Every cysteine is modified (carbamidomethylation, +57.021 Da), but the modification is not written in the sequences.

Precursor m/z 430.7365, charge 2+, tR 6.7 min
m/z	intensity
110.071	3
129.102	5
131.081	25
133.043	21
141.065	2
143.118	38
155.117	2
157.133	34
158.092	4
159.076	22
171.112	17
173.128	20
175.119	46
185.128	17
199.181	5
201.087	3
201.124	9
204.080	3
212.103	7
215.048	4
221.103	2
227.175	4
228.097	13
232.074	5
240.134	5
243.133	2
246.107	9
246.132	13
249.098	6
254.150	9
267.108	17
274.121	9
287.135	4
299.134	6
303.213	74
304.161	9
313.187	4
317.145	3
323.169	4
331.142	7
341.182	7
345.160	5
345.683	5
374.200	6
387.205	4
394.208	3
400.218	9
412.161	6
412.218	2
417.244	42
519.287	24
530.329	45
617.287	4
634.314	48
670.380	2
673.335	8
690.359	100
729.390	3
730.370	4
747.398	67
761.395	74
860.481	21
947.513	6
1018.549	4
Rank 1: VACLLER
Certainty: almost certain, 99%
Lower-ranked matches: nothing close
PTMs: only the fixed ones
Elemental formula: C36H65N11O11S
Mass error: -0.1 ppm
Intensity explained: 47%
Bond coverage: 6 of 6
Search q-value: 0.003
Neutral mass: 859.458 Da
Residues whose order the peaks leave open: none
Assigned peaks: y1 +R = 175.119, y2 +E = 304.161, y3 +L = 417.244, y4 +L = 530.329, y5 +C = 690.359, y5++ = 345.683, y6 +A = 761.395, b2 +VA = 171.112, b3 +C = 331.142, y1-NH3 = 158.092, y2-NH3 = 287.135, y3-NH3 = 400.218, y5-NH3 = 673.335, a2 = 143.118, int LL-CO = 199.181, int AC-CO = 204.080, int LL = 227.175, int AC = 232.074, int LE = 243.133, int CL = 274.121, int ACL = 345.160, int CLL = 387.205, immonium C(cam) = 133.043
Likely co-fragmented peptide: LASASLLDTDKR, charge 3, m/z 430.57; its peaks: b2 = 185.128, y2 = 303.213, y4 = 519.287, y5 = 634.314, y6 = 747.398, y7 = 860.481, y8 = 947.513, y9 = 1018.549

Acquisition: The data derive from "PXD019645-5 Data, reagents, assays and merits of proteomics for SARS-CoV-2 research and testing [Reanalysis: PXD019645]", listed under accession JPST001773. Proteolytic enzyme: trypsin. The instrument in this experiment was Orbitrap Fusion Lumos.